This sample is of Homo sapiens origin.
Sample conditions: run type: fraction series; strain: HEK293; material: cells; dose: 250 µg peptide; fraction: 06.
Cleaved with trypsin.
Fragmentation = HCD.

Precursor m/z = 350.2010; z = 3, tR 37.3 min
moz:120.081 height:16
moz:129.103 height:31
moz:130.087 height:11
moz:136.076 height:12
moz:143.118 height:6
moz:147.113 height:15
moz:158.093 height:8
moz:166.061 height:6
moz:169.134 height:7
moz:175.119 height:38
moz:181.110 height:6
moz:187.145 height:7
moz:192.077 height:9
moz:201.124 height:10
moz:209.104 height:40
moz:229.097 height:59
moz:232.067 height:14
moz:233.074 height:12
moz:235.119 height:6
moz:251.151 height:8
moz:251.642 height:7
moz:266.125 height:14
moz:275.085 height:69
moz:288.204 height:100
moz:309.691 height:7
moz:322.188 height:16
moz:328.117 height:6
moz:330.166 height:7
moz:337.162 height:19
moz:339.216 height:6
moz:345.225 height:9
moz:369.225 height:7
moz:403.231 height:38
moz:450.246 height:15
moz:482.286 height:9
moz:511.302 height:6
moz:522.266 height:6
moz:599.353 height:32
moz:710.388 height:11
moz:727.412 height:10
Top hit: LAHQPVDLR - high, 99%
Modified residues: none
Molecular formula: C46H77N15O13
Precursor mass error: -1.3 ppm
Matched intensity: 40%
Cleavages seen: 5 of 8
Measured neutral mass: 1047.581 Da
Peak annotations: 175.119 = y1, 288.204 = y2, 403.231 = y3, 599.353 = y5, 727.412 = y6, 322.188 = b3, 450.246 = b4, 158.093 = y1-NH3, 710.388 = y6-NH3, 337.162 = int(AHQ)